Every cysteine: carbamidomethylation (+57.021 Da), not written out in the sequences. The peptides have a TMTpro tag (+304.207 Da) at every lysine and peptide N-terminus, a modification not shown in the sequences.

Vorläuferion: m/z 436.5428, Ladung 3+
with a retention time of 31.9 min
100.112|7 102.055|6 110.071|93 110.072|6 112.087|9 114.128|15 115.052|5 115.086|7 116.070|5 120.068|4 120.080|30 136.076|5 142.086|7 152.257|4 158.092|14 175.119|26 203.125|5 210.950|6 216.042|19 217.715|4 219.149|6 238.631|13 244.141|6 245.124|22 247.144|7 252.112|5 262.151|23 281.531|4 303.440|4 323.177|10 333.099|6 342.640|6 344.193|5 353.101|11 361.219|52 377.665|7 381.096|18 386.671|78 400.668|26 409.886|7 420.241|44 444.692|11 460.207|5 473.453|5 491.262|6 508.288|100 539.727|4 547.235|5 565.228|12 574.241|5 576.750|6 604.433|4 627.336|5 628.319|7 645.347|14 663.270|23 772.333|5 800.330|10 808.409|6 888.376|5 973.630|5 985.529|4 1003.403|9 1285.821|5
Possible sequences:
* DY[+79.9663]HFVSR (confidence 99%)
Molecular formula: C50[13C]7H84N13[15N]2O18P
Calculated monoisotopic mass: 1306.6032 Da
Matched intensity: 68%
Bonds covered: 6 of 6
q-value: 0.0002
Source protein: Protein PALS1 (PALS1, Q8N3R9)
Protein positions: 527-533
Neutral mass: 1306.607 Da
Stretches of unproven order: none
Labelled peaks: 508.288 is y4 | 110.071 is immonium H | 361.219 is y3 | 420.241 is b1 | 120.080 is immonium F | 400.668 is b3(2+) | 175.119 is y1 | 663.270 is b2 | 262.151 is y2 | 245.124 is y2-NH3 | 216.042 is immonium Y(ph) | 381.096 is Y[+79.9663]H internal | 645.347 is y5 | 158.092 is y1-NH3 | 444.692 is y6(2+) | 353.101 is Y[+79.9663]H-CO internal | 323.177 is y5(2+) | 800.330 is b3 | 112.087 is immonium R-NH3 | 628.319 is y5-NH3 | 247.144 is FV internal | 244.141 is y2-H2O | 491.262 is y4-NH3 | 219.149 is FV-CO internal | 772.333 is a3 | 888.376 is y6 | 344.193 is y3-NH3 | 627.336 is y5-H2O | 136.076 is immonium Y

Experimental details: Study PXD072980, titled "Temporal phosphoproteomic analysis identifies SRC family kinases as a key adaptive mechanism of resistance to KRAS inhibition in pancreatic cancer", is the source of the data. Organism of origin: Homo sapiens. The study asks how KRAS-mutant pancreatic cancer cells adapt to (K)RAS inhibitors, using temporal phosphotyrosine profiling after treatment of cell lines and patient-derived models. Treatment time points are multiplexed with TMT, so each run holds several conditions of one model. Protein digestion was performed with trypsin. For these measurements the instrument was Orbitrap Exploris 480 and fragmentation was done by HCD.